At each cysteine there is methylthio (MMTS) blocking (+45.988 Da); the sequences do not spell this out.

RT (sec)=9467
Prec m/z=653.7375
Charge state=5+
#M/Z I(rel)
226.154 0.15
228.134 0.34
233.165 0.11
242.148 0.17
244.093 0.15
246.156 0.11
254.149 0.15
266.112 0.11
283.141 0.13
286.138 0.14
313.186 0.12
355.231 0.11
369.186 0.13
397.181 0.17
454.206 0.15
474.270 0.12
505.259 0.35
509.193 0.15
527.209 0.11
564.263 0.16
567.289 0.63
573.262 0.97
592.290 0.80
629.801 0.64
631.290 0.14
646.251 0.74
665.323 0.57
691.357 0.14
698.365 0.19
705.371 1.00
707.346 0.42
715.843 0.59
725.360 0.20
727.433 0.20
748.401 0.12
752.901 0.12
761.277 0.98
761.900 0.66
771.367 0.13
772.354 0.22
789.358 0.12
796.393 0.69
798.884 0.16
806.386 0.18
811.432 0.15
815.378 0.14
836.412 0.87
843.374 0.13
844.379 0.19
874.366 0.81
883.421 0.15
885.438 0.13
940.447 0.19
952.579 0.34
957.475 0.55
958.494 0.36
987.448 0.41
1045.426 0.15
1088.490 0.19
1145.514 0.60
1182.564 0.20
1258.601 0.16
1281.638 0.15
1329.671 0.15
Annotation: 246.156 is y2+, 509.193 is y4+, 646.251 is y5+, 761.277 is y6+, 874.366 is y7+, 987.448 is y8+, 1088.490 is y9+, 1145.514 is y10+, 573.262 is y10++, 1258.601 is y11+, 629.801 is y11++, 665.323 is y12++, 715.843 is y13++, 397.181 is b4+, 454.206 is b5+, 567.289 is b6+, 725.360 is b8+, 796.393 is b9+, 883.421 is b10+, 940.447 is b11+, 1182.564 is b12+, 1281.638 is b13+, 705.371 is b15++, 761.900 is b16++, 564.263 is y10-H2O++, 771.367 is y14-NH3++, 806.386 is y15-H2O++, 707.346 is b8-H2O+, 752.901 is b16-H2O++, 369.186 is a4+, 228.134 is internal VGA, 242.148 is internal GAI, 313.186 is internal IAQ, 355.231 is internal GAII
ID: STAHGISAASGK[GG]VGAIIAQTALGTLIDHNCAR [0.85] or none of these [0.15]
Chemical formula: C136H230N44O45S2
Monoisotopic mass: 3263.6503 Da
Precursor error: +0.2 ppm
Cleavages seen: 22 of 31
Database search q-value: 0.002
Protein match: Inorganic phosphate transporter PHO84 (PHO84, P25297)
Species: Saccharomyces cerevisiae
Order not shown by the fragments: S1-H4, S7-A8, G14-A15, I17-Q19, N29-C30, A31-R32

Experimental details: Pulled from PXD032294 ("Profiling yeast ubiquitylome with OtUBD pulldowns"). Source species: Saccharomyces cerevisiae. Protein cleavage by trypsin. What were the spectra measured on? Q Exactive.